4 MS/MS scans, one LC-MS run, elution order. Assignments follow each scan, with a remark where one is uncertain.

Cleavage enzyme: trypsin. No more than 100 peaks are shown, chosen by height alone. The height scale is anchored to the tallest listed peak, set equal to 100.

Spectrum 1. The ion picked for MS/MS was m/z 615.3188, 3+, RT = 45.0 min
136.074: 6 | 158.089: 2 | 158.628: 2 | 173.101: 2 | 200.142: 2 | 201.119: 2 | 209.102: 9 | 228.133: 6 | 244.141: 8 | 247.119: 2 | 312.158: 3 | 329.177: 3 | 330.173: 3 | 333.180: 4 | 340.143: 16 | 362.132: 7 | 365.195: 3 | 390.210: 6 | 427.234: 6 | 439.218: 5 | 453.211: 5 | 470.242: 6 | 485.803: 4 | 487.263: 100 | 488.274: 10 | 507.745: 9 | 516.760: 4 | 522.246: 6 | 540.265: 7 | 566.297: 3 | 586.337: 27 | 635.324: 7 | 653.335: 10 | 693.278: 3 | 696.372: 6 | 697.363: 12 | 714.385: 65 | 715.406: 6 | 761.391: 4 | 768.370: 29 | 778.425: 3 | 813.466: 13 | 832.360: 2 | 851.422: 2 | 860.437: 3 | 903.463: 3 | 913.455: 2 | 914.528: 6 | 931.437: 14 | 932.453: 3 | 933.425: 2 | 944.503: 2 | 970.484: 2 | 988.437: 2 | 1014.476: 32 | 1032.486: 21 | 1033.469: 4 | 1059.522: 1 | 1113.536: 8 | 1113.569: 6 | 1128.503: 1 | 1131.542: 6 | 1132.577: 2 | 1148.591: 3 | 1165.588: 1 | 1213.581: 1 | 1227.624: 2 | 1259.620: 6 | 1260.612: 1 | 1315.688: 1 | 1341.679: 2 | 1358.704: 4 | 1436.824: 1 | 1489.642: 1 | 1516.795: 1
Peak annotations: y4 390.210, y5²⁺ 244.141, b5 487.263, b7²⁺ 329.177, b10 914.528, b13²⁺ 586.337, y1-NH3 158.089, y5-NH3 470.242, y10-NH3 913.455, b16-H2O 1436.824, internal LSE 330.173, b5 iso1 488.274
Best candidate: GMRAAVAASVGLSEGPAGSR (prob. 0.90)
Monoisotopic mass: 1842.9370 Da
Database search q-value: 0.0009
Residues whose order the peaks leave open: G1-A5, V6-A7, A8-V10, G11-S13, E14-G15, A17-R20

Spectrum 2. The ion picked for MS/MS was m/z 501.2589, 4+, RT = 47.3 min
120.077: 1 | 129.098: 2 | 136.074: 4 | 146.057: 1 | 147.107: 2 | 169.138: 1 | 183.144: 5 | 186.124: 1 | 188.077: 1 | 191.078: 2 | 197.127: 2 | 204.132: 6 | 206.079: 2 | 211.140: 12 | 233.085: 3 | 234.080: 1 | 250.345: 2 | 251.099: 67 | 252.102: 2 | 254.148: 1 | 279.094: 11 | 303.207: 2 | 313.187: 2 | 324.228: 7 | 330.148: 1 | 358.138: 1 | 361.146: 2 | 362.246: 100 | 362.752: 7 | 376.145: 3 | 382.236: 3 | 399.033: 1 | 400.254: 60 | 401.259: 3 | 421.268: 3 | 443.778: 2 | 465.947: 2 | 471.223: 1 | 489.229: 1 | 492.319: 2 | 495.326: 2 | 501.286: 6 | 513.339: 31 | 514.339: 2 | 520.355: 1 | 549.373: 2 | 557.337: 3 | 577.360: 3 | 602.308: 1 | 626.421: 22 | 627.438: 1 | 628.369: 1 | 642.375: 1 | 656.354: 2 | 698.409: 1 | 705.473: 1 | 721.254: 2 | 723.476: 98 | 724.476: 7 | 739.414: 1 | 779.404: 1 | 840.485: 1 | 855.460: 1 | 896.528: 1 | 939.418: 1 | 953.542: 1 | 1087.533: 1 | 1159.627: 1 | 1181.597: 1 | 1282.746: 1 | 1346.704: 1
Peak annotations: y1 147.107, y10²⁺ 602.308
Best candidate: VTEEPDKPEKEKETQSK (prob. 0.60); alternatively QEGVSNQVKKSEGSPNQGK picked at isotope +1 (prob. 0.15)

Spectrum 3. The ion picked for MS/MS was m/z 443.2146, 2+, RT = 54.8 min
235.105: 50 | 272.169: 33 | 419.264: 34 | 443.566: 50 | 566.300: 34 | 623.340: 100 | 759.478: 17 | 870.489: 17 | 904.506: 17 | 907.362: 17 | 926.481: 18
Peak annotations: y2 272.169, y4 566.300, y5 623.340, a2 235.105
Best candidate: DFGFFPR (prob. 0.99)
Monoisotopic mass: 884.4181 Da
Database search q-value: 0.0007
Residues whose order the peaks leave open: D1-F2, P6-R7

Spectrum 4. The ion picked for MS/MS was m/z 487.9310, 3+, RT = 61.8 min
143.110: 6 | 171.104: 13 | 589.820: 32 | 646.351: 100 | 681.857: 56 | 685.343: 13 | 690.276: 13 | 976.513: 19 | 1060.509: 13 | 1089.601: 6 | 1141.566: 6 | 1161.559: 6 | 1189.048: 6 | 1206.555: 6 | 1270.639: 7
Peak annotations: y8 976.513, y10²⁺ 589.820, y11²⁺ 646.351, y12²⁺ 681.857, y10-NH3 1161.559
Best candidate: VALDSVTC(cam)IWGIK (prob. 0.70); alternatively VAGERQFIWLSR (prob. 0.10)